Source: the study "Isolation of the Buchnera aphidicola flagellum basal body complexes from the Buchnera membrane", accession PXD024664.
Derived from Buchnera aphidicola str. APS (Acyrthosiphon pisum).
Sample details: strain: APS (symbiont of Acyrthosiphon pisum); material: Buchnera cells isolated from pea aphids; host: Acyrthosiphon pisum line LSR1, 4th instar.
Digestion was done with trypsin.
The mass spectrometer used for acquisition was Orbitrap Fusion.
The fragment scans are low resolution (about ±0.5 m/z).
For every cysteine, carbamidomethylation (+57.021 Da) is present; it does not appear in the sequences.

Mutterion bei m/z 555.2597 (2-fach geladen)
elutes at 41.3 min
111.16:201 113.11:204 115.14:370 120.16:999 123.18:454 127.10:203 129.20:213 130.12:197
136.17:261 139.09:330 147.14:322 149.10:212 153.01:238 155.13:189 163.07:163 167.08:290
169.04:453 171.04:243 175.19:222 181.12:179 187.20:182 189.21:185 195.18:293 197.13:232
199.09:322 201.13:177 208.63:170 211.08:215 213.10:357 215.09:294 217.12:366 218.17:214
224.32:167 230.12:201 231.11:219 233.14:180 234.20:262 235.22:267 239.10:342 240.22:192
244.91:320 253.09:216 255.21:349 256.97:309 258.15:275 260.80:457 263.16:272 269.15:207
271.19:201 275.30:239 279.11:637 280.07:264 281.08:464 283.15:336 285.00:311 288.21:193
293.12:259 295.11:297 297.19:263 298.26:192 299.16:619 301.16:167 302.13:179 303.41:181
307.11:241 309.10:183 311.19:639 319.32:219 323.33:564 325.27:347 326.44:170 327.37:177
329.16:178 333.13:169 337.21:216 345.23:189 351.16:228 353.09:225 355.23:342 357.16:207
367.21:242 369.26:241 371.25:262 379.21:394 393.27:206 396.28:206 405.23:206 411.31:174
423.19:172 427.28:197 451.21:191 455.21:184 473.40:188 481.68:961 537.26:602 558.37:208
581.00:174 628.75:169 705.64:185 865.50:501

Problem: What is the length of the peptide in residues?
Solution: 8 residues long.

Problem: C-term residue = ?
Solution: Lysine (K).

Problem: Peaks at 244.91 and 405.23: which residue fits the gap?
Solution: Spacing 160.32 -> cysteine (C) with carbamidomethylation, residue mass 160.03.

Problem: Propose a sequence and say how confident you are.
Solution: FPCFFTYK
Confidence: almost certain, 98%
Alternative assignments: none in contention

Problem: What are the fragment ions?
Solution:
* 147.14 = y1
* 411.31 = y3
* 558.37 = y4
* 865.50 = y6
* 481.68 = y7^2
* 244.91 = b2
* 405.23 = b3
* 217.12 = a2
* 136.17 = Y immonium

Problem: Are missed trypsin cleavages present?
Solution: It has none.

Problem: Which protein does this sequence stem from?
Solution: UPF0250 protein BU488 (BU488, P57559), residues 11 to 18.